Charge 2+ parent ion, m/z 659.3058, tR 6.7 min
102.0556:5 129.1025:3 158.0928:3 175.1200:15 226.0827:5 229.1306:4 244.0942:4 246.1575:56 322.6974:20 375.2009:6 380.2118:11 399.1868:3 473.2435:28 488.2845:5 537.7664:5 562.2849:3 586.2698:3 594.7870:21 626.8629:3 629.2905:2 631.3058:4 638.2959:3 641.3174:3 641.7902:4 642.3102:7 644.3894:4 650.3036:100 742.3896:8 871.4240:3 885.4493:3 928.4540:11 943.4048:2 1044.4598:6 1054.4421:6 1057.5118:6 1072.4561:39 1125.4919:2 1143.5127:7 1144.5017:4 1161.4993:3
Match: ENEGEDRIEAR
Assignment confidence: confident, 99%
Elemental formula: C51H84N18O23
Calculated mass: 1316.5957 Da
Precursor mass error: +1.0 ppm
Bond coverage: 9 of 10
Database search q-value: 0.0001
Taxon: Acididesulfobacillus acetoxydans
Peaks accounted for: 175.1200 (y(1)), 246.1575 (y(2)), 375.2009 (y(3)), 488.2845 (y(4)), 644.3894 (y(5)), 322.6974 (y(5) 2+), 380.2118 (y(6) 2+), 473.2435 (y(8) 2+), 537.7664 (y(9) 2+), 594.7870 (y(10) 2+), 244.0942 (b(2)), 1072.4561 (b(9)), 158.0928 (y(1)-NH3), 229.1306 (y(2)-NH3), 742.3896 (y(6)-NH3), 871.4240 (y(7)-NH3), 928.4540 (y(8)-NH3), 586.2698 (y(10)-NH3 2+), 226.0827 (b(2)-H2O), 1054.4421 (b(9)-H2O), 1125.4919 (b(10)-H2O), 102.0556 (a(1)), 1044.4598 (a(9)), 650.3036 (parent-H2O 2+)

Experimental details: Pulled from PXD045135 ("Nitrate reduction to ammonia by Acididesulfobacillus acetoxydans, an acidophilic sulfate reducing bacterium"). Derived from Acididesulfobacillus acetoxydans. Experimental condition: strain: DSM 29876; material: cells; medium: anoxic basal medium with glycerol and yeast extract; time: mid-exponential phase; treatment: nitrate as electron acceptor (20 mM nitrate). The enzyme used for digestion was trypsin. The instrument in this experiment was Orbitrap Exploris 480; ions were fragmented by HCD.